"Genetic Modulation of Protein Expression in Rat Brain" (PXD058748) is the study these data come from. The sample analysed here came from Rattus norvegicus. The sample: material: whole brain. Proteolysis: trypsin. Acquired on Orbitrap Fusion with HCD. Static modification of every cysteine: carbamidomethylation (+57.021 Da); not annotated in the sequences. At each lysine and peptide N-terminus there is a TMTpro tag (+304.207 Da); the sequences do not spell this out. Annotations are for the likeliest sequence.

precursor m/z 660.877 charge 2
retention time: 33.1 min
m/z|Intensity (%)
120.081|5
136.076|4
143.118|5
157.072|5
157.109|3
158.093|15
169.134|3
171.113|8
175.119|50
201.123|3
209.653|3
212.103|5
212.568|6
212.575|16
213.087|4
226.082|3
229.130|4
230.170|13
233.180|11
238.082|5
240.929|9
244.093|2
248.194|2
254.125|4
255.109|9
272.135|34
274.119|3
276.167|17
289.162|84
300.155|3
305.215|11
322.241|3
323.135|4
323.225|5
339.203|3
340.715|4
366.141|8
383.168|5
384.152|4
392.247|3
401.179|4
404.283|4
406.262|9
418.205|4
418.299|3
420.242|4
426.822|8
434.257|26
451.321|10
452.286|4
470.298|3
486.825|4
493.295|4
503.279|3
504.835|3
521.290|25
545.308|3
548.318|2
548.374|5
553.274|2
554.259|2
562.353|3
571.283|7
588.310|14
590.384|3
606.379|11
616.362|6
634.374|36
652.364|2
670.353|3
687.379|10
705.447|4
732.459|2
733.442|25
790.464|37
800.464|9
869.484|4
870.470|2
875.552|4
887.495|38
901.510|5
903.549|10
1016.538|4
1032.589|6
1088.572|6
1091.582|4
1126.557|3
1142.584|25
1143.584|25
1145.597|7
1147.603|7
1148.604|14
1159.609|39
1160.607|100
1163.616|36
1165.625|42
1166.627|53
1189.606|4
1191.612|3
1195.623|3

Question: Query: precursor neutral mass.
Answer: By the relation M = (m/z − 1.00728) × 2, M is 1319.739 Da.

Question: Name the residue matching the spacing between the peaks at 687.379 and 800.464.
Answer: A residue mass of 113.084, that of leucine or isoleucine (L/I), matches the observed gap of 113.085.

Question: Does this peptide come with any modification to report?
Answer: Modifications to report: none.

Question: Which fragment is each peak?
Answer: 143.12 [internal GL-CO]; 157.11 [y1-H2O]; 158.09 [y1-NH3]; 171.11 [internal GL]; 175.12 [y1]; 201.12 [internal SL]; 226.08 [internal EN-H2O]; 244.09 [internal EN]; 272.14 [y2-NH3]; 289.16 [y2]; 300.16 [internal GLE]; 305.22 [cleaved tag]; 401.18 [y3-NH3]; 406.26 [a1]; 418.21 [y3]; 434.26 [b1]; 493.30 [a2]; 503.28 [b2-H2O]; 521.29 [b2]; 571.28 [y5-NH3]; 588.31 [y5]; 606.38 [a3]; 616.36 [b3-H2O]; 634.37 [b3]; 652.36 [precursor-NH3²⁺]; 670.35 [y6-NH3]; 687.38 [y6]; 705.45 [a4]; 733.44 [b4]; 790.46 [b5]; 800.46 [y7]; 869.48 [y8-H2O]; 870.47 [y8-NH3]; 875.55 [a6]; 887.50 [y8]; 903.55 [b6]; 1032.59 [b7]

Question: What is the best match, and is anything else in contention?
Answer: ESLVGLENR (99%)